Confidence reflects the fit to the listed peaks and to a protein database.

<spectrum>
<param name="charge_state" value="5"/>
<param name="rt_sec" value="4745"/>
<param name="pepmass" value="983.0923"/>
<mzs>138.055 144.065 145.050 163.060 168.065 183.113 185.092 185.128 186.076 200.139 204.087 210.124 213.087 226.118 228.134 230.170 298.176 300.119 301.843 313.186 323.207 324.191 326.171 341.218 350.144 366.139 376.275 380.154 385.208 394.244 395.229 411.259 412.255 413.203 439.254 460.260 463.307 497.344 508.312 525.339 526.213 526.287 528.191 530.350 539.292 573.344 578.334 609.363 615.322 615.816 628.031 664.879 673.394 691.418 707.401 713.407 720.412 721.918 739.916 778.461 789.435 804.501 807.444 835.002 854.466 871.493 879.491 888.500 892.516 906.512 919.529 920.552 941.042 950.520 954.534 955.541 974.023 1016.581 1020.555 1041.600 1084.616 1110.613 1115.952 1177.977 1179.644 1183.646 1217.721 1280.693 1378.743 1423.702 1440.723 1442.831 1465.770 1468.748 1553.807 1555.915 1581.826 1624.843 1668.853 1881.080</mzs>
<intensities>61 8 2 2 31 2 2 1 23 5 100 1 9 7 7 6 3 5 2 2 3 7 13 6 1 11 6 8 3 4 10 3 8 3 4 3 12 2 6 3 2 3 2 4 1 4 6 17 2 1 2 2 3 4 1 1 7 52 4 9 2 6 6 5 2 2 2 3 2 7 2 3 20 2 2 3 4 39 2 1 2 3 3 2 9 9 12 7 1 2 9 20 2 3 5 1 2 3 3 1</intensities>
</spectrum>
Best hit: [TMT6plex]-TELFSVNGTSLSPDILPQPTVAYRPGK[TMT6plex] plus an N-glycan near 1566 Da; its composition is open
ID confidence: fairly high
Other contenders: none
Precursor neutral mass: 4910.425 Da
Peak annotations:
* 138.055 = HexNAc fragment
* 144.065 = HexNAc fragment
* 168.065 = HexNAc-2H2O
* 185.092 = int(SP)
* 186.076 = HexNAc-H2O
* 204.087 = HexNAc
* 213.087 = int(PD)
* 226.118 = int(PQ)
* 230.170 = intact tag
* 298.176 = int(LSP)
* 300.119 = int(SPD)
* 326.171 = int(PDI)
* 366.139 = HexHexNAc
* 376.275 = y1
* 385.208 = int(SLSP)
* 413.203 = int(LSPD)
* 439.254 = int(PDIL)
* 460.260 = b2
* 528.191 = Hex2HexNAc
* 530.350 = y3
* 573.344 = b3
* 609.363 = y9(2+)
* 664.879 = y10-NH3(2+)
* 673.394 = y10(2+)
* 713.407 = y11-NH3(2+)
* 720.412 = b4
* 721.918 = y11(2+)
* 778.461 = y12(2+)
* 789.435 = b5-H2O
* 807.444 = b5
* 835.002 = y13(2+)
* 888.500 = b6-H2O
* 892.516 = y14(2+)
* 906.512 = b6
* 920.552 = y6
* 941.042 = y15(2+)
* 1020.555 = b7
* 1084.616 = y18(2+)
* 1115.952 = Y0(3+)
* 1183.646 = Y1(3+)
* 1217.721 = y9
* 1378.743 = b11
* 1442.831 = y11
* 1465.770 = b12
* 1555.915 = y12
* 1881.080 = y15

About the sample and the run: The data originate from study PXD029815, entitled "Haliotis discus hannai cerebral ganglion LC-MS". Source species: Haliotis discus hannai. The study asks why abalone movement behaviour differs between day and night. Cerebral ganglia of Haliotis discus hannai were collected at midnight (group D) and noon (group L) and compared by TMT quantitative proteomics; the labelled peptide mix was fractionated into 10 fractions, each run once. Recorded for this sample: run type: fraction series; material: cerebral ganglion; time of day: 00:00 (group D) and 12:00 (group L) mixed in TMT set. The proteins underwent trypsin digestion. Measured on LTQ FT (HCD).